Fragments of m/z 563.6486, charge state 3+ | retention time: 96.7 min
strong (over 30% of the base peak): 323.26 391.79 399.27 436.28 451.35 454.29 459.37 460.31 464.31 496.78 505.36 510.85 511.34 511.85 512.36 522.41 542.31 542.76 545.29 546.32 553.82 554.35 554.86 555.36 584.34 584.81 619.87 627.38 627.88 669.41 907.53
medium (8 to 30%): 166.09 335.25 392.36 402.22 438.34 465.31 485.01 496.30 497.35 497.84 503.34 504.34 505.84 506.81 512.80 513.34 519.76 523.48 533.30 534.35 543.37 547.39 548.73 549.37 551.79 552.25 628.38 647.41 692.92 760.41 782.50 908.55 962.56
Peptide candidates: {"[iTRAQ8plex]-MPNLM[Oxidation]LM[Oxidation]AK[iTRAQ8plex]": "confident"}
Modified residues: an iTRAQ 8-plex tag on the N-terminus, oxidation on M5, oxidation on M7 and an iTRAQ 8-plex tag on K9
Error: -2.7 ppm
Explained intensity: 35%
Cleavages seen: 8 of 8
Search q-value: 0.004
Protein's organism: Mus musculus
Observed mass: 1687.924 Da
Peak annotations: {"y3^2+": 335.25, "y4^2+": 391.79, "b1": 436.28, "y1": 451.35, "b5^2+": 454.29, "y2-H2O": 504.34, "a2": 505.36, "b6^2+": 510.85, "y2": 522.41, "y2 isotope": 523.48, "b2": 533.30, "b7^2+": 584.34, "b8^2+": 619.87, "y8^2+": 627.38, "b3": 647.41, "y3": 669.41, "b4": 760.41, "y4": 782.50, "b5": 907.53, "b5 isotope": 908.55}

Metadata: Organism of origin: Mus musculus. Recorded for this sample: strain: Ht22; material: cells; extract: PI3K p85 immunoprecipitate; mixed channels: astrocyte conditioned media x3, cell-free media x3, blocking-peptide negative control. The sample was digested using trypsin. Fragmentation was carried out by CID, with Orbitrap Fusion as the instrument. The fragment scans are low resolution (about ±0.5 m/z).